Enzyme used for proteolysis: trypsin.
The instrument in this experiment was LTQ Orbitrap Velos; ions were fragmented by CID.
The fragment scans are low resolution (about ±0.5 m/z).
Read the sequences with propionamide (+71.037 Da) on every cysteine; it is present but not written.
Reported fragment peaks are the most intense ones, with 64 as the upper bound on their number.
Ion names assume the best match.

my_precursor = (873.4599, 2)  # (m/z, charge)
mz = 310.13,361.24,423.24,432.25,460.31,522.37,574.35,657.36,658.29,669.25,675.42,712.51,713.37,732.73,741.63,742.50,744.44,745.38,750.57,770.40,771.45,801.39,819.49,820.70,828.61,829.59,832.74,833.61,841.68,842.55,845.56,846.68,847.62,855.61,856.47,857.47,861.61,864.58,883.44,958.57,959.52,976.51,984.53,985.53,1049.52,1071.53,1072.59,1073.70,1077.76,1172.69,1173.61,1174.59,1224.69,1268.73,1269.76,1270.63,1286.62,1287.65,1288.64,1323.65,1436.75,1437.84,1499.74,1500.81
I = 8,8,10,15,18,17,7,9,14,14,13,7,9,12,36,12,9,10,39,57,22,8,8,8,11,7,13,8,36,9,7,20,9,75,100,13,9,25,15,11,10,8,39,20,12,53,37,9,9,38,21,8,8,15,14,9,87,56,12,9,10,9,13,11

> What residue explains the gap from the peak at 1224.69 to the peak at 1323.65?
It works out to 98.96, which fits valine (V) (residue mass 99.07).

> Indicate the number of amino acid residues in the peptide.
A total of 16 residues.

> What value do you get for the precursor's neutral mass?
In daltons, 1744.905, from (m/z − 1.00728) × 2.

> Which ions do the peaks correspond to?
ion	m/z
y2	310.13
b4	361.24
y3	423.24
a5	432.25
b5	460.31
y4	522.37
b6	574.35
b7-H2O	657.36
b7-NH3	658.29
y5	669.25
b7	675.42
b8-H2O	744.44
b8-NH3	745.38
y14 2+	750.57
y6	770.40
y6 isotope	771.45
b9-H2O	845.56
p-H2O 2+	864.58
y7	883.44
b10-H2O	958.57
b10	976.51
y8	984.53
y8 isotope	985.53
a11	1049.52
y9	1071.53
y9 isotope	1072.59
y10	1172.69
y10 isotope	1173.61
b12	1224.69
y11	1286.62
y11 isotope	1287.65
b13	1323.65
b14	1436.75
b14 isotope	1437.84
y14	1499.74
y14 isotope	1500.81

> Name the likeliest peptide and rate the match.
FVGGVNTSTITM(ox)VLYK, probability 0.99

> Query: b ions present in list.
b4, b5, b6, b7, b10, b12, b13 and b14.

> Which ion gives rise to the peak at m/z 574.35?
The peak at m/z 574.35 is the ion b6, which here means the first 6 residues (FVGGVN), charge 1+.

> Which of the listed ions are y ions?
y2, y3, y4, y5, y6, y7, y8, y9, y10, y11 and y14.